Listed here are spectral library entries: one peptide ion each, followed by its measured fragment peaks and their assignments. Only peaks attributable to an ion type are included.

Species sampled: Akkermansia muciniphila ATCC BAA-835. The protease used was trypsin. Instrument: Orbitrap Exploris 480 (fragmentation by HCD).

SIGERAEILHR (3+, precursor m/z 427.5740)
110.071(37) <imm(H)>
143.118(45) <internal IG-CO>
171.112(11) <internal IG>
173.128(416) <a2+>
175.119(74) <y1+>
201.123(31) <b2+>
312.178(21) <y2+>
425.262(24) <y3+>
447.766(28) <y7++>
512.287(18) <y8++>
531.795(19) <y9-H2O++>
532.286(52) <y9-NH3++>
538.345(18) <y4+>
540.798(999) <y9++>
597.341(38) <y10++>
738.426(21) <y6+>
743.362(13) <b7+>
Confidence: firm, 99%